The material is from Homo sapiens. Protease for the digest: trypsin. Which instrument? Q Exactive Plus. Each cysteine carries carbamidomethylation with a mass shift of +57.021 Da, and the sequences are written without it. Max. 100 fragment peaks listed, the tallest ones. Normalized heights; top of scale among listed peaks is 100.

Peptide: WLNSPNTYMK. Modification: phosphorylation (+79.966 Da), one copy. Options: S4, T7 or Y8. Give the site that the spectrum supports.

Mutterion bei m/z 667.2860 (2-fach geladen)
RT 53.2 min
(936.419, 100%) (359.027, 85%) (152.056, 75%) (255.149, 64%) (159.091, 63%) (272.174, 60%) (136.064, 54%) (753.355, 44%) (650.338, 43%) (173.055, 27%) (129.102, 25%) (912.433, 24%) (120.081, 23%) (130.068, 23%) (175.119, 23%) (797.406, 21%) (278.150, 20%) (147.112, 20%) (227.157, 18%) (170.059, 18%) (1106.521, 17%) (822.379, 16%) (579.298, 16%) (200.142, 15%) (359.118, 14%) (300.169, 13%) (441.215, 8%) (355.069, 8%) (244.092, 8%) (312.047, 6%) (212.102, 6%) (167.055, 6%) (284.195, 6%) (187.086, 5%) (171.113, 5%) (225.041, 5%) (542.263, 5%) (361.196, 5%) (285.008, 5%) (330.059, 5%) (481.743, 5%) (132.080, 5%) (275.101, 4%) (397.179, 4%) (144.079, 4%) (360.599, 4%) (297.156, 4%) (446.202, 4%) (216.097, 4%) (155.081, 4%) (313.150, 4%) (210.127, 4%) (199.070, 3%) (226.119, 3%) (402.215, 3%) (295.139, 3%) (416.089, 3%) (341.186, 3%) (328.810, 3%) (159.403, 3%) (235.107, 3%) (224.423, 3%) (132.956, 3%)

Answer: S4 (WLNS[+79.9663]PNTYMK). S4 fits y4 at 542.263 and y6 at 753.355; the alternative, T7, fails to. Localization to S4 is in line with y3 at 441.215, y4 at 542.263 and y6 at 753.355; localization to Y8 is not.

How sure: high
Identified fragments:
mz,ion
936.419,y8-H3PO4
159.091,imm. W
272.174,a2
753.355,y6
129.102,y1-H2O
278.150,y2
147.112,y1
822.379,y7-H3PO4
300.169,b2
441.215,y3
542.263,y4
313.150,internal-PNT
295.139,internal-PNT-H2O